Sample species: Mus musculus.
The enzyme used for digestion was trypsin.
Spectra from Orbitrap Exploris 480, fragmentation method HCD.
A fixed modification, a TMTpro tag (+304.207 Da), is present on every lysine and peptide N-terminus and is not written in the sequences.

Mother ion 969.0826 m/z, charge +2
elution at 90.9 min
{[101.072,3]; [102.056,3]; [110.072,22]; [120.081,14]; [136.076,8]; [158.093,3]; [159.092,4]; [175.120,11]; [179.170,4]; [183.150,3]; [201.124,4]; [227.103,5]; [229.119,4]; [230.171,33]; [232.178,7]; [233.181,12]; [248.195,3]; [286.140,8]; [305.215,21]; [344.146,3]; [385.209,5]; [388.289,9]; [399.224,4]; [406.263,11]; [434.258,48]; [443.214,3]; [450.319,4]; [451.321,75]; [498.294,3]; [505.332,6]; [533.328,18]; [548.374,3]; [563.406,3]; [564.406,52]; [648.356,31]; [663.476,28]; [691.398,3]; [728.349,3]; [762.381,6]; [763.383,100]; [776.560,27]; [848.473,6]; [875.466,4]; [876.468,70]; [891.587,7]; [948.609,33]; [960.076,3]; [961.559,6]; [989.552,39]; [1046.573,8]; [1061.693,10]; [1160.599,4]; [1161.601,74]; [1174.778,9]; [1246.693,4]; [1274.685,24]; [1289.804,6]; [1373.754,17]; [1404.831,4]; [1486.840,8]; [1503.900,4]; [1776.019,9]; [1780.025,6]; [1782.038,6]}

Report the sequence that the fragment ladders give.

At charge 2+, a precursor m/z of 969.0826 gives a neutral mass of 1936.151 Da.

Series: y; read from: C-terminus; start: water plus a proton (19.018):
y1 451.321: +432.303 = K(+304.21)
y2 564.406: +113.085 = L/I
y3 663.476: +99.070 = V
y4 776.560: +113.084 = L/I
y5 891.587: +115.027 = D
y6 948.609: +57.022 = G
y7 1061.693: +113.084 = L/I
y8 1174.778: +113.085 = L/I
y9 1289.804: +115.026 = D
y10 1404.831: +115.027 = D
y11 1503.900: +99.069 = V
From the last y ion to the whole peptide (MH+): 433.26 = E with the terminal +304.21

b ions read from the N-terminal end; the starting point is a proton (1.007):
b1 434.258: +433.251 = E with the terminal +304.21
b2 533.328: +99.070 = V
b3 648.356: +115.028 = D
b4 763.383: +115.027 = D
b5 876.468: +113.085 = L/I
b6 989.552: +113.084 = L/I
b7 1046.573: +57.021 = G
b8 1161.601: +115.028 = D
b9 1274.685: +113.084 = L/I
b10 1373.754: +99.069 = V
b11 1486.840: +113.086 = L/I
Whole peptide (MH+, less water) minus the last b ion: 432.31 = K(+304.21)

It matches EVDDLIGDIVLK, which is 1936.138 Da by calculation. These steps cannot tell L from I.

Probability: 99%
Explained peaks:
E immonium 102.056
internal-DL-CO 201.124
internal-DL 229.119
internal-IGD 286.140
intact tag 305.215
internal-DDL 344.146
internal-GDIV 385.209
internal-DLIG 399.224
a1 406.263
b1 434.258
internal-VDDL 443.214
y1 451.321
a2 505.332
b2 533.328
y2 564.406
b3 648.356
y3 663.476
b4 763.383
y4 776.560
a5 848.473
b5 876.468
y5 891.587
y6 948.609
p-H2O²⁺ 960.076
a6 961.559
b6 989.552
b7 1046.573
y7 1061.693
b8 1161.601
y8 1174.778
a9 1246.693
b9 1274.685
y9 1289.804
b10 1373.754
y10 1404.831
b11 1486.840
y11 1503.900